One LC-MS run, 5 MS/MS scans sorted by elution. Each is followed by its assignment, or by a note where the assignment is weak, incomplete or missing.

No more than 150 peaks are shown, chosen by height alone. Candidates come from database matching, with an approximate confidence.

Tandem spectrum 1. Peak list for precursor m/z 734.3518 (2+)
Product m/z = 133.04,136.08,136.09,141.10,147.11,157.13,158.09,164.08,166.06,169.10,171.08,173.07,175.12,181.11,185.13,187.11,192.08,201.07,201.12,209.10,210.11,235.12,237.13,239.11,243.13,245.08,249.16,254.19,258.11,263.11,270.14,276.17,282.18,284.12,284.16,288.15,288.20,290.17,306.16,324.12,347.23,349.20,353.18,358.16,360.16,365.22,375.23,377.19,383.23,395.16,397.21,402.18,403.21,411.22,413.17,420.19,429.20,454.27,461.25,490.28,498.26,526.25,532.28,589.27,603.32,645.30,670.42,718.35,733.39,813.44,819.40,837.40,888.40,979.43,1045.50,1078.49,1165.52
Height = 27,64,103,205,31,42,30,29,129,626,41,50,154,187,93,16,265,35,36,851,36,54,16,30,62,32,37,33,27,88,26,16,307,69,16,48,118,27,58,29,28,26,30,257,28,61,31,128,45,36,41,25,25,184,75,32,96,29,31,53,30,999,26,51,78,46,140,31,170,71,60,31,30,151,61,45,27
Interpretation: LSTSVC(+57.02)TDAAGQTR at M+1 (90%)
Intensity explained: 10%; Bond coverage: 11 of 13
Fragment annotation: 133.04 is imm C(cam), 158.09 is y1-NH3, 175.12 is y1, 201.12 is b2, 276.17 is y2, 284.16 is b3-H2O, 461.25 is y4, 532.28 is y5, 603.32 is y6, 718.35 is y7, 819.40 is y8, 979.43 is y9, 1078.49 is y10, 1165.52 is y11

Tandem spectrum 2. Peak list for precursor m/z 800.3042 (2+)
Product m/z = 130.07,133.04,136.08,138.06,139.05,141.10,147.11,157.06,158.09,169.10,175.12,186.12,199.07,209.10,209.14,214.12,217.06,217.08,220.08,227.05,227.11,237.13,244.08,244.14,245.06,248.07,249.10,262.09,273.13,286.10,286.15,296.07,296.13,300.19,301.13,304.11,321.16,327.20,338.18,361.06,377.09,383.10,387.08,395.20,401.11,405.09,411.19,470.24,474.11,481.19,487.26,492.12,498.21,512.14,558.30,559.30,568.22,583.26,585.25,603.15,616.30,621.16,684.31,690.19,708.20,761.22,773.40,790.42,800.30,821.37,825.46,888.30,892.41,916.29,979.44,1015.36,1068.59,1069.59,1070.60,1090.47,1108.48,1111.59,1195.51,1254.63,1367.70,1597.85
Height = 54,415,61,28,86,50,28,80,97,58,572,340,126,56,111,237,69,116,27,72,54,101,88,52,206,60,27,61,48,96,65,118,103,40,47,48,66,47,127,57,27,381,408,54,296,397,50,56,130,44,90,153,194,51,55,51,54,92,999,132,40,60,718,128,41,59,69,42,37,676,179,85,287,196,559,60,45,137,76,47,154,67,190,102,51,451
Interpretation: C(+39.99)TC(+57.02)SESAHVSC(+57.02)YR (75%); something unlisted (25%)
Fragment annotation: 133.04 is imm C(cam), 136.08 is imm Y, 158.09 is y1-NH3, 175.12 is y1, 199.07 is int. SE-H2O, 209.10 is int. AH, 209.14 is int. HV-CO, 217.06 is a2, 217.08 is int. SE, 220.08 is int. C(+57.02)S-CO, 227.05 is b2-H2O, 237.13 is int. HV, 244.08 is int. TC(+57.02)-H2O, 245.06 is b2, 248.07 is int. C(+57.02)S, 262.09 is int. TC(+57.02), 286.10 is int. SES-H2O, 296.13 is int. SAH, 304.11 is int. SES, 321.16 is y2-NH3, 338.18 is y2, 377.09 is a3, 387.08 is b3-H2O, 395.20 is int. SAHV, 405.09 is b3, 411.19 is y6^2, 474.11 is b4-H2O, 481.19 is y3-NH3, 492.12 is b4, 498.21 is y3, 568.22 is y4-NH3, 585.25 is y4, 603.15 is b5-H2O, 621.16 is b5, 684.31 is y5, 690.19 is b6-H2O, 708.20 is b6, 761.22 is b7-H2O, 800.30 is parent^2, 821.37 is y6, 888.30 is a8, 892.41 is y7, 916.29 is b8, 979.44 is y8, 1015.36 is b9, 1090.47 is y9-H2O, 1108.48 is y9, 1195.51 is y10

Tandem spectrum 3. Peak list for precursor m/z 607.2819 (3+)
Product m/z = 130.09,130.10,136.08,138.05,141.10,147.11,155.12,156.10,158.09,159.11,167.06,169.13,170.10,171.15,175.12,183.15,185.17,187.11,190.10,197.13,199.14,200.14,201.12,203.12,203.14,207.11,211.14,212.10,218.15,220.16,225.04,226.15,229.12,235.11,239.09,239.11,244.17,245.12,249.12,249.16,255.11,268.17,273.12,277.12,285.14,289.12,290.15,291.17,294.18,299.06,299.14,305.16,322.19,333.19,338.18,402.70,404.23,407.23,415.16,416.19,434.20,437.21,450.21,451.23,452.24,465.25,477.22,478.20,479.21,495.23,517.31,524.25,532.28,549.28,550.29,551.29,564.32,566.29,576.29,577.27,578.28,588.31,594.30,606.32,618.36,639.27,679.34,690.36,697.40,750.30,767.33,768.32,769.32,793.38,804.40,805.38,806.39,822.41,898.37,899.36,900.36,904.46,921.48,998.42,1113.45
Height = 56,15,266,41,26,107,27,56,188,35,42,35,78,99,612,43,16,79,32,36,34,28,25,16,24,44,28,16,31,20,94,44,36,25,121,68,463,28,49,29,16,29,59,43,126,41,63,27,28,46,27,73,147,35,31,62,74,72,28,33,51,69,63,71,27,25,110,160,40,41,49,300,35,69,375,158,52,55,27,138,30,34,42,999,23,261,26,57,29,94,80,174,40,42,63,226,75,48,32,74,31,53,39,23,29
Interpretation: QQTHVLDVMQ(+0.98)DSFDR (98%)
Intensity explained: 40%; Bond coverage: 11 of 14
Fragment annotation: 158.09 is y1-NH3, 175.12 is y1, 201.12 is int. LD-CO, 207.11 is int. SF-CO, 229.12 is int. LD, 235.11 is int. SF, 239.11 is b2-H2O, 273.12 is y2-NH3, 290.15 is y2, 338.18 is int. THV, 402.70 is b7-H2O^2, 437.21 is y3, 465.25 is int. HVLD, 477.22 is b4-H2O, 478.20 is b4-NH3, 479.21 is b4-NH3 M+1, 495.23 is b4, 524.25 is y4, 576.29 is b5-H2O, 577.27 is b5-NH3, 578.28 is b5-NH3 M+1, 594.30 is b5, 639.27 is y5, 690.36 is b6-NH3, 750.30 is y6-H2O, 768.32 is y6, 769.32 is y6 M+1, 804.40 is b7-H2O, 805.38 is b7-NH3, 806.39 is b7-NH3 M+1, 822.41 is b7, 899.36 is y7, 900.36 is y7 M+1, 904.46 is b8-NH3, 921.48 is b8, 998.42 is y8, 1113.45 is y9

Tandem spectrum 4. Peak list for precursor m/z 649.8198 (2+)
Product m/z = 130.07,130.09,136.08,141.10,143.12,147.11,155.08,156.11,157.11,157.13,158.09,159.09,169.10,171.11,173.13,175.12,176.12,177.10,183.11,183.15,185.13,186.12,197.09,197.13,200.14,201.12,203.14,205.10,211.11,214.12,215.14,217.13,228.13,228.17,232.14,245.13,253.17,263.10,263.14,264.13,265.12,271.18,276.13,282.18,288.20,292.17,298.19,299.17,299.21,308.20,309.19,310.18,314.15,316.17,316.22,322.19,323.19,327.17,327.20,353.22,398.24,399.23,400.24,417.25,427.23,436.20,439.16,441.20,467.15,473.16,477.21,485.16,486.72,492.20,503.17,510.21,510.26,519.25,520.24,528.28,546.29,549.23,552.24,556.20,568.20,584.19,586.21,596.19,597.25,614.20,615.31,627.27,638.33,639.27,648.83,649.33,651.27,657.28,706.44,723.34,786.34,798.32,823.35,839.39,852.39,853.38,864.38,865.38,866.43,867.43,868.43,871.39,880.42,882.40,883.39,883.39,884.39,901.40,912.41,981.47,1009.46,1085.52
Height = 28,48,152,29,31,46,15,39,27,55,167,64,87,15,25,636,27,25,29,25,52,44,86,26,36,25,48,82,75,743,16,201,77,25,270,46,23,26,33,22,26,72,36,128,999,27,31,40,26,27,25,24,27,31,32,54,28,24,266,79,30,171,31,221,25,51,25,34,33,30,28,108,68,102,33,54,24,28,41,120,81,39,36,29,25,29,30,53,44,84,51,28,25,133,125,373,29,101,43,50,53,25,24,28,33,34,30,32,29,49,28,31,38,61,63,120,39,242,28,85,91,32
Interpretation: VNLAPFSEELR plus an aluminium ion in place of three protons (+23.958 Da), site not determined (90%)
Fragment annotation: 141.10 is int. AP-CO, 157.11 is y1-H2O, 157.13 is int. LA-CO, 158.09 is y1-NH3, 169.10 is int. AP, 175.12 is y1, 176.12 is y1 M+1, 185.13 is int. LA, 186.12 is a2, 197.09 is b2-NH3, 200.14 is int. NL-CO, 214.12 is b2, 217.13 is int. PF-CO, 228.13 is int. NL, 245.13 is int. PF, 271.18 is y2-NH3, 282.18 is int. LAP, 288.20 is y2, 299.17 is int. NLA, 299.21 is a3, 309.19 is b3-H2O, 310.18 is b3-NH3, 316.17 is int. APF, 327.20 is b3, 398.24 is b4, 399.23 is y3-H2O, 400.24 is y3-H2O M+1, 417.25 is y3, 485.16 is int. PFSE(+23.96), 486.72 is y8^2, 552.24 is y4-H2O, 614.20 is int. PFSE(+23.96)E, 639.27 is y5-H2O, 657.28 is y5, 786.34 is y6-H2O, 864.38 is b8-H2O, 865.38 is b8-H2O M+1, 882.40 is b8, 883.39 is y7-H2O, 884.39 is y7-H2O M+1, 901.40 is y7, 1085.52 is y9

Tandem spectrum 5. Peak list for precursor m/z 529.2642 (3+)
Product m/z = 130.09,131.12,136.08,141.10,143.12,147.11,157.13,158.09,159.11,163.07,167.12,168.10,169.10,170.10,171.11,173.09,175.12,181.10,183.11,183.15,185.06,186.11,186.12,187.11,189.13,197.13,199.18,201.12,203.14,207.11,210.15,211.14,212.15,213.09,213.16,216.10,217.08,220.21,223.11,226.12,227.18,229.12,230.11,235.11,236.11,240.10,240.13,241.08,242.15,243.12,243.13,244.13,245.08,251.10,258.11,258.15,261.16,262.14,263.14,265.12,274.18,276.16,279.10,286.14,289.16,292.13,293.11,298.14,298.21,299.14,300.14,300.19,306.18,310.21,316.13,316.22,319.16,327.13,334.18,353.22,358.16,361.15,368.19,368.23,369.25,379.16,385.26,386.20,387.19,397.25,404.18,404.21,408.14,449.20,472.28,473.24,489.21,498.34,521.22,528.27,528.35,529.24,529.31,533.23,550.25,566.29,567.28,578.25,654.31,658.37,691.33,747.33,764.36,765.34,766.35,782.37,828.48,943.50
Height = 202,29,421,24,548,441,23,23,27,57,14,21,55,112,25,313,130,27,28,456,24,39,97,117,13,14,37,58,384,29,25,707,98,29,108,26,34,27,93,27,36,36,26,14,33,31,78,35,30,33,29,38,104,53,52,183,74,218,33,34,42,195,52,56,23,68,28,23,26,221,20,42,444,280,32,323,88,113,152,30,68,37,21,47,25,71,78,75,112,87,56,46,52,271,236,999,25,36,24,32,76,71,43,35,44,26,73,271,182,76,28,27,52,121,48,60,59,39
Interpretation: (+57.02)-LYDELLQSYQEK (90%)
Intensity explained: 35%; Bond coverage: 11 of 11
Fragment annotation: 130.09 is y1-NH3, 136.08 is imm Y, 143.12 is a1, 147.11 is y1, 171.11 is b1, 258.15 is y2-H2O, 276.16 is y2, 306.18 is a2, 334.18 is b2, 358.16 is int. DEL, 361.15 is int. QSY-H2O, 379.16 is int. QSY, 386.20 is y3-H2O, 387.19 is y3-NH3, 404.21 is y3, 408.14 is int. YDE, 449.20 is b3, 521.22 is int. YDEL, 550.25 is y4-NH3, 567.28 is y4, 578.25 is b4, 654.31 is y5, 691.33 is b5, 764.36 is y6-H2O, 765.34 is y6-NH3, 766.35 is y6-NH3 M+1, 782.37 is y6

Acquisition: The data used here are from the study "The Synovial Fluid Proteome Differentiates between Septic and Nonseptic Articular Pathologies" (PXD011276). Derived from Equus caballus. Recorded for this sample: material: synovial fluid; health: healthy; collection: post mortem, abattoir; extract: ProteoMiner low-abundance protein enrichment, on-bead tryptic digest. Enzymatic digestion was performed using trypsin. The measurements were made on Q Exactive.